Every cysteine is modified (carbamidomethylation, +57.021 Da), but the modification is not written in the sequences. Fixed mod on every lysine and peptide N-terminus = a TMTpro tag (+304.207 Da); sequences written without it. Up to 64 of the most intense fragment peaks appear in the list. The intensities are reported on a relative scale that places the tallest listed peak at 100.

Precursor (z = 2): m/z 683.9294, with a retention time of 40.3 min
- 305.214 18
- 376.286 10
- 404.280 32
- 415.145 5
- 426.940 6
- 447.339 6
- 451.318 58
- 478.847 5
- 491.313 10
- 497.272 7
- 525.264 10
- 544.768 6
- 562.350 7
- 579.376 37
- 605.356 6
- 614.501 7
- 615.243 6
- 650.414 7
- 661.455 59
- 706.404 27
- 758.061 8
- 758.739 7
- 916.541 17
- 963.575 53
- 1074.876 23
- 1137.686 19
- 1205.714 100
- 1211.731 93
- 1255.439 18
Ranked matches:
1. VSGGTPIK [secure, 98%]
PTMs: only the fixed ones; Precursor mass error: -2.5 ppm; Intensity explained: 43%; Cleavages seen: 5 of 7; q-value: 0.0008; Protein match: Gamma-adducin (ADD3, Q9UEY8); Location: 477-484; Protein's organism: Homo sapiens
Annotation: 305.214 (cleaved tag); 376.286 (a1); 404.280 (b1); 451.318 (y1); 491.313 (b2); 605.356 (b4); 661.455 (y3); 706.404 (b5); 916.541 (b7); 963.575 (y7)

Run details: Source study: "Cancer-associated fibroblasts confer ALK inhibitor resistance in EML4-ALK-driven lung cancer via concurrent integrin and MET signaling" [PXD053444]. The sample derives from Homo sapiens. Sample details: run type: fraction series; extract: whole proteome (no phospho-enrichment); tmt channels: vehicle (DMSO) or ALK inhibitor (AL1), monoculture or coculture with fibroblasts, 4 replicates each; fraction: 19. Digestion: trypsin. Which instrument? Q Exactive.